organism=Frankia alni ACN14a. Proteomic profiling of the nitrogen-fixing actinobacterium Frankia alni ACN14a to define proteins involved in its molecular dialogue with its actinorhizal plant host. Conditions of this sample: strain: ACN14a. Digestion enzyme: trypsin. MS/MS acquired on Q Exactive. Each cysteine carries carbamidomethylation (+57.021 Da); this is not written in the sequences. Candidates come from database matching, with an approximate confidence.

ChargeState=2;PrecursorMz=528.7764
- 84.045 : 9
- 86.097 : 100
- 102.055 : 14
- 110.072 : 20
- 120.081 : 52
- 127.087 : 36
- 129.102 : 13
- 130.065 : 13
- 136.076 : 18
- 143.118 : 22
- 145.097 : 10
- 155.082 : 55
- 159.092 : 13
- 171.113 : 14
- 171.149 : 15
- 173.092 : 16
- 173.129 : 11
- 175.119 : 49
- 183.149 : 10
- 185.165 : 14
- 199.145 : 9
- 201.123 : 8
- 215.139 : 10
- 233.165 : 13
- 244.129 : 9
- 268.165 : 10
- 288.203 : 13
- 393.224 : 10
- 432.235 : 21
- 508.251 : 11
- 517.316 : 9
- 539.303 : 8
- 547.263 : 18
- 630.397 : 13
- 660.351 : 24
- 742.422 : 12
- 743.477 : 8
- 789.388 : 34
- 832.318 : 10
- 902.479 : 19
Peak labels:
| m/z | ion |
|---|---|
| 175.12 | y1 +R |
| 432.24 | y3 +WA |
| 547.26 | y4 +D |
| 660.35 | y5 +I |
| 789.39 | y6 +E |
| 902.48 | y7 +L |
| 155.08 | b2 +GP |
| 268.17 | b3 +L |
| 127.09 | a2 |
| 84.05 | imm. E-H2O |
| 86.10 | imm. L/I |
| 102.06 | imm. E |
| 159.09 | imm. W |
Assignment: GPLEIDWAR (99%)
Modifications: none
Theoretical neutral mass: 1055.5400 Da
Intensity explained: 52%
Backbone bonds with an ion: 6 of 8
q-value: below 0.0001
Protein: Effector-associated domain-containing protein (FRAAL5297, Q0RF21)
Position in protein: 87-95
Species: Frankia alni
Neutral mass: 1055.538 Da
Stretches of unproven order: G1-P2, W7-A8